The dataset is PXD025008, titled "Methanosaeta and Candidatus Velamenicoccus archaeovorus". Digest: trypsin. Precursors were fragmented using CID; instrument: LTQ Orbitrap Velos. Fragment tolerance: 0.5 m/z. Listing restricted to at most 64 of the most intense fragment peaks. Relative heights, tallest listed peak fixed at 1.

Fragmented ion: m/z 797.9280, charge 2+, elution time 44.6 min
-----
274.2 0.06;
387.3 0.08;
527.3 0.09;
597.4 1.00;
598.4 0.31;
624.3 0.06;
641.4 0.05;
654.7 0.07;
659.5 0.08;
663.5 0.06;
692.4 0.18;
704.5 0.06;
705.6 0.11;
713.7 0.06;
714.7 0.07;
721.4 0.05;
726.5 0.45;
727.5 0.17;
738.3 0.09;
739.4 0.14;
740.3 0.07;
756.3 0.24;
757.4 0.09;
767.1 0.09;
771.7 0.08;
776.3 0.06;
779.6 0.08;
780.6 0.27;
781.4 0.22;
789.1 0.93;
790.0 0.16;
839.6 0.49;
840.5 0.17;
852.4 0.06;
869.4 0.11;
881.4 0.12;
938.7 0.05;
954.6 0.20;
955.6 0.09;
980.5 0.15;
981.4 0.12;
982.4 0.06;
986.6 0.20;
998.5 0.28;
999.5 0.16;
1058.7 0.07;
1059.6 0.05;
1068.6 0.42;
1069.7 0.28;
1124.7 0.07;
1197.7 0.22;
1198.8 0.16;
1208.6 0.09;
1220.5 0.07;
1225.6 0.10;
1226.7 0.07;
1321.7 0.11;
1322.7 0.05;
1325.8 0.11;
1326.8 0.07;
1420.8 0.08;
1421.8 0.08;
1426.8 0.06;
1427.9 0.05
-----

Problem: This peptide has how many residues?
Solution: It has 14 residues.

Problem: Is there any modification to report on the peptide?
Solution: None to report.

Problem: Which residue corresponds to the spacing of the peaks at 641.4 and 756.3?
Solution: The difference is 114.9, which corresponds to aspartate (D), residue mass 115.0.

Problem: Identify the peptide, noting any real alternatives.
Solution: PATQENDLEPIIVR
Certainty: very strong, 99%

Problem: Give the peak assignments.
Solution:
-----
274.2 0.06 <y2>;
387.3 0.08 <y3>;
527.3 0.09 <b5>;
597.4 1.00 <y5>;
598.4 0.31 <y5 iso1>;
624.3 0.06 <b6-17>;
641.4 0.05 <b6>;
654.7 0.07 <?>;
659.5 0.08 <?>;
663.5 0.06 <y11^2>;
692.4 0.18 <?>;
704.5 0.06 <?>;
705.6 0.11 <?>;
713.7 0.06 <?>;
714.7 0.07 <?>;
721.4 0.05 <?>;
726.5 0.45 <y6>;
727.5 0.17 <y6 iso1>;
738.3 0.09 <b7-18>;
739.4 0.14 <?>;
740.3 0.07 <?>;
756.3 0.24 <b7>;
757.4 0.09 <b7 iso1>;
767.1 0.09 <?>;
771.7 0.08 <?>;
776.3 0.06 <?>;
779.6 0.08 <?>;
780.6 0.27 <?>;
781.4 0.22 <?>;
789.1 0.93 <parent-18^2>;
790.0 0.16 <?>;
839.6 0.49 <y7>;
840.5 0.17 <y7 iso1>;
852.4 0.06 <b8-17>;
869.4 0.11 <b8>;
881.4 0.12 <?>;
938.7 0.05 <?>;
954.6 0.20 <y8>;
955.6 0.09 <y8 iso1>;
980.5 0.15 <b9-18>;
981.4 0.12 <?>;
982.4 0.06 <?>;
986.6 0.20 <?>;
998.5 0.28 <b9>;
999.5 0.16 <b9 iso1>;
1058.7 0.07 <?>;
1059.6 0.05 <?>;
1068.6 0.42 <y9>;
1069.7 0.28 <y9 iso1>;
1124.7 0.07 <?>;
1197.7 0.22 <y10>;
1198.8 0.16 <y10 iso1>;
1208.6 0.09 <b11>;
1220.5 0.07 <?>;
1225.6 0.10 <?>;
1226.7 0.07 <?>;
1321.7 0.11 <b12>;
1322.7 0.05 <b12 iso1>;
1325.8 0.11 <y11>;
1326.8 0.07 <y11 iso1>;
1420.8 0.08 <b13>;
1421.8 0.08 <b13 iso1>;
1426.8 0.06 <y12>;
1427.9 0.05 <y12 iso1>
-----

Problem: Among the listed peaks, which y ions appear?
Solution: y2, y3, y5, y6, y7, y8, y9, y10, y11 and y12.

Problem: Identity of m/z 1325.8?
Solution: Peak m/z 1325.8 -> y11: the last 11 residues (QENDLEPIIVR), charge 1+.

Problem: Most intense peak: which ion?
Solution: m/z 597.4 is due to y5, that is, the last 5 residues (PIIVR), charge 1+.